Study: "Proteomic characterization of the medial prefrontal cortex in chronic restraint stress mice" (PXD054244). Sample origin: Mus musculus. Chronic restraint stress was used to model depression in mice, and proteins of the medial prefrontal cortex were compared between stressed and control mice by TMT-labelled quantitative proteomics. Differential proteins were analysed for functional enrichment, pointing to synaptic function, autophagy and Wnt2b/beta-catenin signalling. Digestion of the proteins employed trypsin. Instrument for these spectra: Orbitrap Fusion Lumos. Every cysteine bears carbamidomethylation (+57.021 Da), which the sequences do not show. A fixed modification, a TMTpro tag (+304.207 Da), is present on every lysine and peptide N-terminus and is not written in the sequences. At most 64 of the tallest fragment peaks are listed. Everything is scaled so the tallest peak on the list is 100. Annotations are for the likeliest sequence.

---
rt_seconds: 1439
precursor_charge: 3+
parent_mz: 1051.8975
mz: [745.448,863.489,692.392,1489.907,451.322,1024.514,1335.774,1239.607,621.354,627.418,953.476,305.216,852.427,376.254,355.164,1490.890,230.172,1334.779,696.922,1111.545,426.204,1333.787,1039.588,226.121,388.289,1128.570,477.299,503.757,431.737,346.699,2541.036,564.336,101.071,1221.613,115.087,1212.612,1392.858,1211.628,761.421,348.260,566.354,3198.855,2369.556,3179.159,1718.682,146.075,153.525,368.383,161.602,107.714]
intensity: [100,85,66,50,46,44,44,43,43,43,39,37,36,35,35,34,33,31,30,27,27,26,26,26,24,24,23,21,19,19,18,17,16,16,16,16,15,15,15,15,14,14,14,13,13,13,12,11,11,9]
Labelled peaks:
ion	m/z
y1	451.322
y2	566.354
y5	863.489
y7	1392.858
y7²⁺	696.922
y8	1489.907
y8²⁺	745.448
b1	376.254
b2	477.299
b3	564.336
b4	621.354
b5	692.392
b6	852.427
b7	953.476
b8	1024.514
b9	1111.545
b10	1239.607
b19-NH3²⁺	1221.613
a1	348.260
internal-QP	226.121
internal-PQE	355.164
internal-PQEA	426.204
internal-PPK	627.418
Imm-Q	101.071
whole tag	305.216
Candidate peptides:
- ATSGACTASQPQEAPPKPAEDK (very strong, 99%)
Monoisotopic mass: 3152.6594 Da
Precursor error: +3.6 ppm
Intensity explained: 66%
Residues whose order the peaks leave open: P11-A14, P16-K17, P18-E20